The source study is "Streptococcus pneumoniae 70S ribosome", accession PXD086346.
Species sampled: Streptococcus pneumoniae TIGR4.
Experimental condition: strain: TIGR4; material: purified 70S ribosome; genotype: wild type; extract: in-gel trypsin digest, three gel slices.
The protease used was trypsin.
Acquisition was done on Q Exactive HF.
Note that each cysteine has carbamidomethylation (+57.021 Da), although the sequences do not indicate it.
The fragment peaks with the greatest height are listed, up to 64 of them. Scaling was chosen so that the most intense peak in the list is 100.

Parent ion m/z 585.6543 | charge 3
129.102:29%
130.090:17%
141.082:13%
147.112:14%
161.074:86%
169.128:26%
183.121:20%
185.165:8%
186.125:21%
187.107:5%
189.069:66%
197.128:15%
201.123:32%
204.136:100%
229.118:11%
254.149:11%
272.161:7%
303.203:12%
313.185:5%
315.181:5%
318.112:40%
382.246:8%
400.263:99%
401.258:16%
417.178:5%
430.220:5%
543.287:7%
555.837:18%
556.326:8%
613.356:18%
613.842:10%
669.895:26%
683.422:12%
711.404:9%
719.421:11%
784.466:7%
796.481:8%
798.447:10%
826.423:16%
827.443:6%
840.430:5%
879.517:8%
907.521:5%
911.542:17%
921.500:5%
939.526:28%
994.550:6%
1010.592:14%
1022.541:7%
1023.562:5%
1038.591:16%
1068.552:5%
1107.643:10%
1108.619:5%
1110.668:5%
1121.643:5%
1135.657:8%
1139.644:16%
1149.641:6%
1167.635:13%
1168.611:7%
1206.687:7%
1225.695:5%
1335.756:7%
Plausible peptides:
  GMEVLDTGRPISVPVGK	confident
Monoisotopic mass: 1753.9397 Da; Mass error: +0.8 ppm; Explained intensity: 61%; Organism: Streptococcus pneumoniae; Precursor neutral mass: 1753.941 Da; Order not fixed by the main ion series: G1-M2, T7-R9, P10-V13
Fragment annotation:
129.102:29% <y1-H2O+>
130.090:17% <n/a>
141.082:13% <n/a>
147.112:14% <y1+>
161.074:86% <a2+>
169.128:26% <n/a>
183.121:20% <n/a>
185.165:8% <n/a>
186.125:21% <y2-H2O+>
187.107:5% <y2-NH3+>
189.069:66% <b2+>
197.128:15% <internal VP>
201.123:32% <internal IS>
204.136:100% <y2+>
229.118:11% <internal EV>
254.149:11% <internal PVG>
272.161:7% <n/a>
303.203:12% <y3+>
313.185:5% <n/a>
315.181:5% <n/a>
318.112:40% <b3+>
382.246:8% <y4-H2O+>
400.263:99% <y4+>
401.258:16% <n/a>
417.178:5% <b4+>
430.220:5% <n/a>
543.287:7% <n/a>
555.837:18% <y11++>
556.326:8% <n/a>
613.356:18% <y12++>
613.842:10% <n/a>
669.895:26% <y13++>
683.422:12% <n/a>
711.404:9% <n/a>
719.421:11% <y14++>
784.466:7% <n/a>
796.481:8% <y8+>
798.447:10% <n/a>
826.423:16% <n/a>
827.443:6% <n/a>
840.430:5% <n/a>
879.517:8% <n/a>
907.521:5% <n/a>
911.542:17% <n/a>
921.500:5% <n/a>
939.526:28% <n/a>
994.550:6% <n/a>
1010.592:14% <n/a>
1022.541:7% <n/a>
1023.562:5% <n/a>
1038.591:16% <n/a>
1068.552:5% <n/a>
1107.643:10% <n/a>
1108.619:5% <n/a>
1110.668:5% <y11+>
1121.643:5% <n/a>
1135.657:8% <n/a>
1139.644:16% <n/a>
1149.641:6% <n/a>
1167.635:13% <n/a>
1168.611:7% <n/a>
1206.687:7% <n/a>
1225.695:5% <y12+>
1335.756:7% <n/a>